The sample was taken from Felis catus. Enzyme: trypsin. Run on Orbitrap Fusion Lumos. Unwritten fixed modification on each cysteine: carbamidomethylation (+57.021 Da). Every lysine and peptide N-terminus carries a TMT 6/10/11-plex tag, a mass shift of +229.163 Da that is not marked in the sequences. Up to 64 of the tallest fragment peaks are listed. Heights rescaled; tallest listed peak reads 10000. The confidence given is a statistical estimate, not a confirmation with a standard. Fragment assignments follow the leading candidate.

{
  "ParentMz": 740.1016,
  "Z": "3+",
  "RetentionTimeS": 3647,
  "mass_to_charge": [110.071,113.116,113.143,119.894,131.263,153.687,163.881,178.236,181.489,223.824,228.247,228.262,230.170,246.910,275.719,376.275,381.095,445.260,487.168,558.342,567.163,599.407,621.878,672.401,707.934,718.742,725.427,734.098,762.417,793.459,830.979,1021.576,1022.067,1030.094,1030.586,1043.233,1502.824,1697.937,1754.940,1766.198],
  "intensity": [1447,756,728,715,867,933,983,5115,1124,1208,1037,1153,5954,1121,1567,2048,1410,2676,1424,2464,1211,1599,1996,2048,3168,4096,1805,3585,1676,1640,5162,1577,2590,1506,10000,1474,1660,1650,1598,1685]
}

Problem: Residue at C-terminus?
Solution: Lysine [K].

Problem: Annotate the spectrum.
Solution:
230.170 → intact tag
376.275 → y1
445.260 → b2
558.342 → b3
621.878 → b7^2
672.401 → b8^2
734.098 → p-H2O^3
762.417 → y4
793.459 → b10^2
830.979 → y10^2

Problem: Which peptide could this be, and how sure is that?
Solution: NTLPTKETIEQEK (almost certain, 99%)

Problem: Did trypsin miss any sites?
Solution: 1 altogether: after K6.

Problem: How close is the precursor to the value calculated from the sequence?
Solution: Theoretical m/z 740.1014; mass error +0.2 ppm.

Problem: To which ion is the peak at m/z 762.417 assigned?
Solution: What appears at m/z 762.417 is y4, namely the last 4 residues (EQEK), charge 1+.